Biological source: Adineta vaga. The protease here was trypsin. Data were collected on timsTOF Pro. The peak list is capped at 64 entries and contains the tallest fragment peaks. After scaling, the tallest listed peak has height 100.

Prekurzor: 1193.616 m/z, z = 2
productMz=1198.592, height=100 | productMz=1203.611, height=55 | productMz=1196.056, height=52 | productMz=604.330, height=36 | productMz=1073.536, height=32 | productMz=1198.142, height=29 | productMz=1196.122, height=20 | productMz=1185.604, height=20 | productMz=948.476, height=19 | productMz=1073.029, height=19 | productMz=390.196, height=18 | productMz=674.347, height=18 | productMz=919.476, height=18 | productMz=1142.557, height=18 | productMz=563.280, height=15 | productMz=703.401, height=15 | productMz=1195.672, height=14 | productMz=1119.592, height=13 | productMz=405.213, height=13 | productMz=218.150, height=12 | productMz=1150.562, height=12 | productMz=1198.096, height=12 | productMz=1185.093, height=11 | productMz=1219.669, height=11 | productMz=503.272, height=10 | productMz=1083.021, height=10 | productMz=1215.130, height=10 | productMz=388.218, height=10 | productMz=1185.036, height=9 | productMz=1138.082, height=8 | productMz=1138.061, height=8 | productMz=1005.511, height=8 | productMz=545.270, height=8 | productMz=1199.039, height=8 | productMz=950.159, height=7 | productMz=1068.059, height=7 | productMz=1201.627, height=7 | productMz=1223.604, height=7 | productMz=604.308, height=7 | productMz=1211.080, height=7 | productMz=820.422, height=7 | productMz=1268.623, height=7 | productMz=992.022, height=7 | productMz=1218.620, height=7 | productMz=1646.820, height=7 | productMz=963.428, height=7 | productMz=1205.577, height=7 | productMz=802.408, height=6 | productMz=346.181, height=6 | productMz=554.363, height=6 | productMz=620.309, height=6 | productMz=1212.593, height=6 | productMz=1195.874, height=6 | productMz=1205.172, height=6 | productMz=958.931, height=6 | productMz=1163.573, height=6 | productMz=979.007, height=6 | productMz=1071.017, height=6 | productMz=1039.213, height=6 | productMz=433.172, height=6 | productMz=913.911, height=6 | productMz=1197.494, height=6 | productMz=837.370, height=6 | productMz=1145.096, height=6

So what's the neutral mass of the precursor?
A neutral mass of 2385.217 Da follows from (m/z − 1.00728) × 2.

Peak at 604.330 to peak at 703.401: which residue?
Observed difference: 99.071. Matching residue: valine (V). Residue mass: 99.068.

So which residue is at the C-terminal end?
Lysine (K).

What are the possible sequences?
{"IQYGTGSLQGYVSIDTVTIGDAK": "almost certain"}

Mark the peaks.
218.150 y2; 390.196 y4; 405.213 b3; 545.270 b5-H2O; 563.280 b5; 604.330 y6; 620.309 b6; 703.401 y7; 802.408 b8-H2O; 820.422 b8; 919.476 y9; 948.476 b9; 1005.511 b10; 1073.029 y21 2+; 1073.536 y21 2+ 13C; 1119.592 y11; 1150.562 b11-H2O; 1185.093 parent-NH3 2+; 1185.604 parent-NH3 2+ 13C; 1201.627 y12-NH3

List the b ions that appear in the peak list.
b3, b5, b6, b8, b9 and b10.

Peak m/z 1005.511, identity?
The peak at m/z 1005.511 is the ion b10, which here means the first 10 residues (IQYGTGSLQG), charge 1+.